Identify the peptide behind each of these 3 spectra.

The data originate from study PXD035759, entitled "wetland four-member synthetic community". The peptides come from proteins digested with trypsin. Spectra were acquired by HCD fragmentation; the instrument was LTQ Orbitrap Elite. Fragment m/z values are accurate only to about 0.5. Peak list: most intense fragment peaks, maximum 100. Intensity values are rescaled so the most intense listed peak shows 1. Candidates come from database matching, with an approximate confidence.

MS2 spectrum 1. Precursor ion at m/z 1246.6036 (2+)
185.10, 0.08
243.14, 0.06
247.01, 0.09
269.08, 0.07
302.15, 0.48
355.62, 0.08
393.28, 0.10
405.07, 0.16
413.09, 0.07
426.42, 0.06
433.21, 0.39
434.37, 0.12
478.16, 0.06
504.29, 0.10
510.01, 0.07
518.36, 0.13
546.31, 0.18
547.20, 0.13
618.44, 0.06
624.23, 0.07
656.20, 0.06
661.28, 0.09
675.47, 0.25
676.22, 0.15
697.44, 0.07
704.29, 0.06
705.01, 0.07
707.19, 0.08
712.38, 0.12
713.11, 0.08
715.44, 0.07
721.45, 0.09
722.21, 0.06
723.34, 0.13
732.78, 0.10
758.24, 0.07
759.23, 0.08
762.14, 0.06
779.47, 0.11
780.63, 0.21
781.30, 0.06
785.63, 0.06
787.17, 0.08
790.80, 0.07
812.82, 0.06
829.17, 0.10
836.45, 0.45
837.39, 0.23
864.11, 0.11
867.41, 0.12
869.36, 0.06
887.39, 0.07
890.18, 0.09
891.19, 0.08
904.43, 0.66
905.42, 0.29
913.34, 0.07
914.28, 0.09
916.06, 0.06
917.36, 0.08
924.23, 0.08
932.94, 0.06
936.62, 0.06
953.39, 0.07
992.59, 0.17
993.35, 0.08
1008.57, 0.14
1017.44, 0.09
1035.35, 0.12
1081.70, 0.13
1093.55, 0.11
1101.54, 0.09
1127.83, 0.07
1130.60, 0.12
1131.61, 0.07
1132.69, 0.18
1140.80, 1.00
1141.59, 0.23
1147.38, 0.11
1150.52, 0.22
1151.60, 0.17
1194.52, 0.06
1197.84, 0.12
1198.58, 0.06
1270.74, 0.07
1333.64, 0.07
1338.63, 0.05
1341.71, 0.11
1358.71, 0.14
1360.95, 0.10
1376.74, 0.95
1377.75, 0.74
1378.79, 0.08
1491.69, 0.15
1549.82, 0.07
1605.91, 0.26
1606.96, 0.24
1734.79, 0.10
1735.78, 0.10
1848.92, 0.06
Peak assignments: 185.10 a(2); 243.14 y(2)-NH3; 779.47 y(7); 836.45 y(8); 837.39 y(8) isotope; 869.36 b(8)-H2O; 887.39 b(8); 992.59 y(10); 1093.55 y(11); 1140.80 y(23)(2+); 1150.52 y(12); 1151.60 y(12) isotope; 1358.71 y(14)-H2O; 1376.74 y(14); 1377.75 y(14) isotope; 1491.69 y(15); 1605.91 y(17); 1606.96 y(17) isotope; 1734.79 y(18); 1735.78 y(18) isotope
Proposed peptide: VIPGFMIQ[Deamidated]GGDPEGTGVGGPDYSIK
Confidence: high
PTMs: deamidation on Q8; Molecular formula: C111H170N26O37S; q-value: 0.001; Order not fixed by the main ion series: V1-I2, P3-I7, P12-E13, G16-V17, G19-K25

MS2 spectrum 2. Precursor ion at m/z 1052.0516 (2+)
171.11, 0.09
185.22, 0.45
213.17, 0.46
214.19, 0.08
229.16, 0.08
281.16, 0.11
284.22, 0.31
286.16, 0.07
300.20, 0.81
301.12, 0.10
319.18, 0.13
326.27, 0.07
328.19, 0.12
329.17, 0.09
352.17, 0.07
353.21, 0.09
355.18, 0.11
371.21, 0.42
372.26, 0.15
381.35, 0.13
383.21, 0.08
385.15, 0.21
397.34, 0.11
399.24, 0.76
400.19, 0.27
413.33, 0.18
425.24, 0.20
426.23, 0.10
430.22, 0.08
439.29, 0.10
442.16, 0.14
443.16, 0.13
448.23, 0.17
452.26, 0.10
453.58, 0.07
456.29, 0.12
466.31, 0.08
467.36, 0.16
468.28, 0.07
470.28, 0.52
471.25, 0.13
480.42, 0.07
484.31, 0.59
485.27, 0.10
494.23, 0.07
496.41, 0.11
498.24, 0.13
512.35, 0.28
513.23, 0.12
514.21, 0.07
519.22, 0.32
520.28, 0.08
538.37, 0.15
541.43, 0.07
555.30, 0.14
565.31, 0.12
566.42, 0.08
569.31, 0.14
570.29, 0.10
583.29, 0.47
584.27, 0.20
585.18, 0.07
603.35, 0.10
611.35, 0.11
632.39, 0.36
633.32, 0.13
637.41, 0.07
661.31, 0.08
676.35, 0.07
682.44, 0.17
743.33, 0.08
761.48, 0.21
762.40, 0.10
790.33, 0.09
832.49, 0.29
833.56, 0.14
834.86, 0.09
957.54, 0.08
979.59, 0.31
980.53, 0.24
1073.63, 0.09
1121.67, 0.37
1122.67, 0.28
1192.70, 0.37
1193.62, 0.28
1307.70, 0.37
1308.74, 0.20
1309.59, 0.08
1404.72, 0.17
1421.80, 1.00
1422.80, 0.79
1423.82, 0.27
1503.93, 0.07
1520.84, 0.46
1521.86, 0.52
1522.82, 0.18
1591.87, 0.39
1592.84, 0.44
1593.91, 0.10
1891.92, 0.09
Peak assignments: 185.22 a(2); 213.17 b(2); 284.22 b(3); 319.18 y(3); 381.35 b(4)-H2O; 399.24 b(4); 400.19 b(4) isotope; 430.22 y(4)-H2O; 448.23 y(4); 494.23 b(5)-H2O; 512.35 b(5); 513.23 b(5) isotope; 519.22 y(5); 520.28 y(5) isotope; 555.30 a(6); 565.31 b(6)-H2O; 583.29 b(6); 584.27 b(6) isotope; 632.39 y(6); 633.32 y(6) isotope; 682.44 b(7); 761.48 y(7); 762.40 y(7) isotope; 832.49 y(8); 833.56 y(8) isotope; 979.59 y(9); 980.53 y(9) isotope; 1121.67 y(11); 1122.67 y(11) isotope; 1192.70 y(12); 1193.62 y(12) isotope; 1307.70 y(13); 1308.74 y(13) isotope; 1404.72 y(14)-NH3; 1421.80 y(14); 1422.80 y(14) isotope; 1503.93 y(15)-NH3; 1520.84 y(15); 1521.86 y(15) isotope; 1591.87 y(16); 1592.84 y(16) isotope
Proposed peptide: VLADLAVNDAAAFAQ[Deamidated]LAETAK
Confidence: very high
PTMs: deamidation on Q15; Molecular formula: C93H151N23O32; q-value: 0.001; Order not fixed by the main ion series: V1-L2, T19-K21

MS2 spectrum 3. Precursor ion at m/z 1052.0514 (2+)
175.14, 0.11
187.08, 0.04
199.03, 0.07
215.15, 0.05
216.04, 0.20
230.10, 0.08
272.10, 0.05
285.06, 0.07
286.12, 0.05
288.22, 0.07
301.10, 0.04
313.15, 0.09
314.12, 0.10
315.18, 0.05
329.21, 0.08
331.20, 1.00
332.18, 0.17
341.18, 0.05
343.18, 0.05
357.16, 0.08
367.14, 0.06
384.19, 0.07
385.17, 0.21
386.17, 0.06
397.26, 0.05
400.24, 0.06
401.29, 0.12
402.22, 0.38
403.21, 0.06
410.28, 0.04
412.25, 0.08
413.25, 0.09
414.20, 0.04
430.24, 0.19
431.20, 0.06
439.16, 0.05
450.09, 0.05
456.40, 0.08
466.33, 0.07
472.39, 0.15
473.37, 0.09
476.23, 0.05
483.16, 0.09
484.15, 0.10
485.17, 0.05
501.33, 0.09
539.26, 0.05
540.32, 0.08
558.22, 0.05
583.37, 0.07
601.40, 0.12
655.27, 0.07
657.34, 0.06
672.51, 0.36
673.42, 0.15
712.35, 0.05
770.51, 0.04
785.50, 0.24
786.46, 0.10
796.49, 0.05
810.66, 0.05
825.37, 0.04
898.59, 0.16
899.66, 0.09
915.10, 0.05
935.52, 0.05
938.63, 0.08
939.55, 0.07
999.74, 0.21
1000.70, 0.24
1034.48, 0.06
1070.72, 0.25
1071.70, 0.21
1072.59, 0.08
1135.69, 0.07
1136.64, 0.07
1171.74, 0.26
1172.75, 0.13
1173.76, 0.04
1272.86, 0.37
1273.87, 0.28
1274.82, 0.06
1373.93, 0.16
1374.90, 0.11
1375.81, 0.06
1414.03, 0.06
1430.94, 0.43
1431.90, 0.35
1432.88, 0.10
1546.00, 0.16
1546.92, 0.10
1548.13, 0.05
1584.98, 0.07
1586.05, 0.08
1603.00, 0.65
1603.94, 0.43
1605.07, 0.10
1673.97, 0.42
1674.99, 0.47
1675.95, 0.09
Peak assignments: 175.14 y(1); 199.03 b(2)-NH3; 288.22 y(2); 313.15 b(3)-H2O; 314.12 b(3)-NH3; 331.20 b(3); 401.29 y(3); 402.22 a(4); 412.25 b(4)-H2O; 413.25 b(4)-NH3; 430.24 b(4); 431.20 b(4) isotope; 472.39 y(4); 501.33 b(5); 540.32 b(6)-H2O; 558.22 b(6); 583.37 y(5)-H2O; 601.40 y(5); 655.27 b(7)-H2O; 672.51 y(6); 673.42 b(7); 712.35 b(8)-H2O; 785.50 y(7); 786.46 y(7) isotope; 898.59 y(8); 899.66 y(8) isotope; 999.74 y(9); 1070.72 y(10); 1071.70 y(10) isotope; 1171.74 y(11); 1172.75 y(11) isotope; 1272.86 y(12); 1273.87 y(12) isotope; 1373.93 y(13); 1374.90 y(13) isotope; 1430.94 y(14); 1431.90 y(14) isotope; 1546.00 y(15); 1546.92 y(15) isotope; 1584.98 y(16)-H2O; 1603.00 y(16); 1603.94 y(16) isotope; 1673.97 y(17)
Proposed peptide: TNDVAGDGTTTATLLAQ[Deamidated]AIIR
Confidence: high
PTMs: deamidation on Q17; Molecular formula: C88H151N25O34; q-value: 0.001; Order not fixed by the main ion series: T1-D3